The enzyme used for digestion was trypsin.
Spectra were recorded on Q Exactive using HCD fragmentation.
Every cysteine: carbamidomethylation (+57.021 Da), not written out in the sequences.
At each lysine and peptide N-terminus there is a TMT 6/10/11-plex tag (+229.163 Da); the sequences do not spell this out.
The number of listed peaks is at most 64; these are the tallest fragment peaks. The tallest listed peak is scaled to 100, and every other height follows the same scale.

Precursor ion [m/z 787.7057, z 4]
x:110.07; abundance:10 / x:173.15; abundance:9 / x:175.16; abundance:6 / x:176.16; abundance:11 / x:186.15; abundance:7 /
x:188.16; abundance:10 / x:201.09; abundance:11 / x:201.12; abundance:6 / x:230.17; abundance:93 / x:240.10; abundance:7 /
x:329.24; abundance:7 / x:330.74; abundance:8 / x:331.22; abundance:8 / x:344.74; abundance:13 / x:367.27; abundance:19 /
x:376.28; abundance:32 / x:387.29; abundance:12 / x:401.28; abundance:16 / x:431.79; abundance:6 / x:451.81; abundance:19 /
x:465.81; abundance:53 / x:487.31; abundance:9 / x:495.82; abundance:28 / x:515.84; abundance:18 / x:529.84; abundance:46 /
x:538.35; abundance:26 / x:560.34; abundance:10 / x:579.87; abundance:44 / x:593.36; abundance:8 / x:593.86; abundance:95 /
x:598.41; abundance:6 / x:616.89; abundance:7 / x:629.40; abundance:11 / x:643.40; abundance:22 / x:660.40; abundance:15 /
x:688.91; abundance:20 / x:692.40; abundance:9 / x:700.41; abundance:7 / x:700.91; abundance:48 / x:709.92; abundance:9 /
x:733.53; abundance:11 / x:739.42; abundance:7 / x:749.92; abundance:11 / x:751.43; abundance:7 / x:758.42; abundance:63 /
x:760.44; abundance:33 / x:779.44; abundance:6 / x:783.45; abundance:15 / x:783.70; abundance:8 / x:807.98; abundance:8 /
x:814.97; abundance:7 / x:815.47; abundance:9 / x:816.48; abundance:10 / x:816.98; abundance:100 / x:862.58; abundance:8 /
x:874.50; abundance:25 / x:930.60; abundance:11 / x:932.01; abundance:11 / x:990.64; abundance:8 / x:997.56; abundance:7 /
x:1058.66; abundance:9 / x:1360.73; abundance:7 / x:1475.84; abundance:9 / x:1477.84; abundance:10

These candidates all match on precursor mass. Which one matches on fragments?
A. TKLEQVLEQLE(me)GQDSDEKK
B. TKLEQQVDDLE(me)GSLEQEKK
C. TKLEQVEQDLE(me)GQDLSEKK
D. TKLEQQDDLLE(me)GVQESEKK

Answer: B
Matched b and y ions: 12 for A, 27 for B, 12 for C and 13 for D.

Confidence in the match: fairly high, 90%
Peaks accounted for: 201.09: int E(me)G | 201.12: int SL | 230.17: whole tag | 331.22: b1 | 344.74: b2^2 | 367.27: y2^2 | 376.28: y1 | 401.28: b3^2 | 431.79: y3^2 | 465.81: b4^2 | 487.31: y4-NH3^2 | 495.82: y4^2 | 529.84: b5^2 | 560.34: y5^2 | 593.86: b6^2 | 616.89: y6^2 | 643.40: b7^2 | 660.40: y7^2 | 688.91: y8^2 | 692.40: b8-NH3^2 | 700.91: b8^2 | 733.53: y2 | 749.92: b9-NH3^2 | 751.43: y9-H2O^2 | 758.42: b9^2 | 760.44: y9^2 | 783.45: p-NH3^4 | 783.70: p-NH3^4+i | 807.98: y10-H2O^2 | 814.97: b10^2 | 815.47: b10^2+i | 816.98: y10^2 | 862.58: y3 | 874.50: y11^2 | 930.60: b4 | 932.01: y12^2 | 990.64: y4 | 1058.66: b5